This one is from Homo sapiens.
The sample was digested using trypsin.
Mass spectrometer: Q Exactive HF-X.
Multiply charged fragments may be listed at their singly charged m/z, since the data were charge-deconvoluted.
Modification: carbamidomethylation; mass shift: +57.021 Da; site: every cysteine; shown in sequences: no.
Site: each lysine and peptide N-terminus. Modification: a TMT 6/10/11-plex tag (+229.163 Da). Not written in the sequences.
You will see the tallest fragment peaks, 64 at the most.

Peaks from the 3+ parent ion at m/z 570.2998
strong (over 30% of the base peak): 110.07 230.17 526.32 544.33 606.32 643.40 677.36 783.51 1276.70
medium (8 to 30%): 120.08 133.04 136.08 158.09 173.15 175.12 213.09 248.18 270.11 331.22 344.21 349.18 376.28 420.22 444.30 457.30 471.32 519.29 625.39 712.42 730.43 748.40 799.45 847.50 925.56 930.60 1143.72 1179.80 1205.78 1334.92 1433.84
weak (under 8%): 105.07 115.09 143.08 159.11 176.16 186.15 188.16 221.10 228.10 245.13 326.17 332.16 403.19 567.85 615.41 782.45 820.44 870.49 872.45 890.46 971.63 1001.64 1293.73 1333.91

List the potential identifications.
NLSVSCAAASVASSR [near certain, 99%]

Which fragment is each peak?
internal AA-28 = 115.09 | immonium C(cam) = 133.04 | internal AA = 143.08 | y1-17 = 158.09 | y1 = 175.12 | cleaved tag = 230.17 | y2-17 = 245.13 | y3-17 = 332.16 | b1 = 344.21 | y3 = 349.18 | y4-17 = 403.19 | y4 = 420.22 | b2 = 457.30 | y5 = 519.29 | b3-18 = 526.32 | b3 = 544.33 | y6 = 606.32 | a4 = 615.41 | b4-18 = 625.39 | b4 = 643.40 | y7 = 677.36 | b5-18 = 712.42 | b5 = 730.43 | y8 = 748.40 | b6-18 = 872.45 | b6 = 890.46

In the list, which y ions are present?
y1, y3, y4, y5, y6, y7 and y8.

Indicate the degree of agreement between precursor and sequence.
Calc. m/z 570.2998, error -0.1 ppm.

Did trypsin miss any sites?
Zero missed sites.